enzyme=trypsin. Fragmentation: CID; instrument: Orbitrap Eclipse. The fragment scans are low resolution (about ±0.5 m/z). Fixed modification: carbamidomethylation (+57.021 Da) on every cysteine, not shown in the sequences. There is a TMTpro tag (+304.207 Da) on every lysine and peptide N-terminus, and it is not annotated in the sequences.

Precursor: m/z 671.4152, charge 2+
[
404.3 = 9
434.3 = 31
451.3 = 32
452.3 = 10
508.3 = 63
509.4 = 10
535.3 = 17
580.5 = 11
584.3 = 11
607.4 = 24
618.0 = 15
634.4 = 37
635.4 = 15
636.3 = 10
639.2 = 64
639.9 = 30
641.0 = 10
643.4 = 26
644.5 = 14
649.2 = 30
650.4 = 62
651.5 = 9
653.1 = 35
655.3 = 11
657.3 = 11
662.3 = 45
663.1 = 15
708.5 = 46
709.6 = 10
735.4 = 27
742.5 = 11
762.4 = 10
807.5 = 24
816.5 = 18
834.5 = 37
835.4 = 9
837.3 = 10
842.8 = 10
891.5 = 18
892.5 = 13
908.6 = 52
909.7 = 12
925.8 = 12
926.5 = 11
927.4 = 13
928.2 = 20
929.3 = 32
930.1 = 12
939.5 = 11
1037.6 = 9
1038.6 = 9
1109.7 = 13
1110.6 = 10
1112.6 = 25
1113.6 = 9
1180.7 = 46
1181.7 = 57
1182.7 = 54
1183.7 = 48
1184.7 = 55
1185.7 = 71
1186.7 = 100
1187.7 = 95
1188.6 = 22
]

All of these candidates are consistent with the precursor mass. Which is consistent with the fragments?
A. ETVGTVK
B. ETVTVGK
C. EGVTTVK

B
The b and y ions that match come to 10 for A, 13 for B and 5 for C.

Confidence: 0.99
Fragment annotation:
| m/z | ion |
|---|---|
| 451.3 | y1 +K |
| 508.3 | y2 +G |
| 607.4 | y3 +V |
| 708.5 | y4 +T |
| 807.5 | y5 +V |
| 404.3 | y5++ |
| 908.6 | y6 +T |
| 434.3 | b1 +E |
| 535.3 | b2 +T |
| 634.4 | b3 +V |
| 735.4 | b4 +T |
| 834.5 | b5 +V |
| 891.5 | b6 +G |
| 816.5 | b5-H2O |
| 662.3 | precursor-H2O++ |
| 452.3 | y1 isotope |
| 509.4 | y2 isotope |
| 635.4 | b3 isotope |
| 709.6 | y4 isotope |
| 835.4 | b5 isotope |
| 892.5 | b6 isotope |
| 909.7 | y6 isotope |